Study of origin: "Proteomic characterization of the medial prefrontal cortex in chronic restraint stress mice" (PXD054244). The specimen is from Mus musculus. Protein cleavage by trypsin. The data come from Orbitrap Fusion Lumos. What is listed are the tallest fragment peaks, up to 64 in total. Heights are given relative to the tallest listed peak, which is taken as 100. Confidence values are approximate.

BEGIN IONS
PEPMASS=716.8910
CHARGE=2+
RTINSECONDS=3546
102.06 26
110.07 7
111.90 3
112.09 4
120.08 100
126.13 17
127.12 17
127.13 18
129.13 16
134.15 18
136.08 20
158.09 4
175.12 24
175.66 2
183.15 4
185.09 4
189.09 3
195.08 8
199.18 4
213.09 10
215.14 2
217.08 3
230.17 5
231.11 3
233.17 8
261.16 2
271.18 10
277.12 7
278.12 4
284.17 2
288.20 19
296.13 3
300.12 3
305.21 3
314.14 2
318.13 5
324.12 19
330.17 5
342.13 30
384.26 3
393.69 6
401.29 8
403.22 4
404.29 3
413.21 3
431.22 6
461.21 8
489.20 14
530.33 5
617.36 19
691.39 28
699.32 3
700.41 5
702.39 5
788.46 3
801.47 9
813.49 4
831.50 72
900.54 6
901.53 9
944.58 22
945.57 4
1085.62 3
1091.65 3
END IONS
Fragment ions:
ion	m/z
y_1	175.12
y_2	288.20
y_3	401.29
y_4	530.33
y_5	617.36
y_7	831.50
y_8	944.58
y_9	1091.65
b_2	213.09
b_3	342.13
b_4	489.20
y_1-NH3	158.09
y_2-NH3	271.18
y_3-NH3	384.26
y_6-H2O	700.41
b_2-H2O	195.08
b_3-H2O	324.12
a_2	185.09
a_3	314.14
a_4	461.21
internal TS	189.09
internal IT	215.14
internal SE	217.08
internal FI-CO	233.17
internal FI	261.16
internal EF	277.12
internal TSE-H2O	300.12
internal TSE	318.13
internal SEI	330.17
internal ITSE	431.22
immonium E	102.06
immonium R-NH3	112.09
immonium F	120.08
Assignment: Q(-17.03)TEFIITSEILR [75%] / anything else [25%]